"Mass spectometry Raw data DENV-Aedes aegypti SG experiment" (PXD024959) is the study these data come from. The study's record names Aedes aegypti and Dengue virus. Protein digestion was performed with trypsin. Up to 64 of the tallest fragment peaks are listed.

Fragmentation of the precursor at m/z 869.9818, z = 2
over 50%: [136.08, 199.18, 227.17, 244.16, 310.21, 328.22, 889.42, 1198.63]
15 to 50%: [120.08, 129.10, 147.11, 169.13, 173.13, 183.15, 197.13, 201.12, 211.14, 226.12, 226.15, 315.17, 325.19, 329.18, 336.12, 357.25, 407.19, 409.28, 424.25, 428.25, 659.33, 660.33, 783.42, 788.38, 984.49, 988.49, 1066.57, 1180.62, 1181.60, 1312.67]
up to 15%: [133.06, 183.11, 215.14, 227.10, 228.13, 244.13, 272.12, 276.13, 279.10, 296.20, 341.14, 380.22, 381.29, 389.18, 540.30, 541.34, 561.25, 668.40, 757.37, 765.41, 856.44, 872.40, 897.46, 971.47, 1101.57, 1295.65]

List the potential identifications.
LITVNPIVTEKDSPVN (0.99)

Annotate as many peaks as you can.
{"133.06": "y1 +N", "329.18": "y3 +PV", "659.33": "y6 +KDS", "788.38": "y7 +E", "889.42": "y8 +T", "988.49": "y9 +V", "1101.57": "y10 +I", "1198.63": "y11 +P", "1312.67": "y12 +N", "227.17": "b2 +LI", "328.22": "b3 +T", "541.34": "b5 +VN", "872.40": "y8-17", "971.47": "y9-17", "1180.62": "y11-18", "1181.60": "y11-17", "1295.65": "y12-17", "310.21": "b3-18", "409.28": "b4-18", "199.18": "a2", "169.13": "int PV-28", "173.13": "int TV-28", "183.11": "int TV-18", "183.15": "int PI-28", "197.13": "int PV", "201.12": "int TV", "211.14": "int PI", "215.14": "int IT", "244.13": "int KD", "315.17": "int TVN", "325.19": "int NPI", "424.25": "int VNPI", "428.25": "int ITVN", "540.30": "int PIVTE", "668.40": "int PIVTEK"}

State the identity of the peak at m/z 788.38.
What appears at m/z 788.38 is y7, namely the last 7 residues (EKDSPVN), charge 1+.

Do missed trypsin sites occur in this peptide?
Yes; the enzyme missed 1, after K11.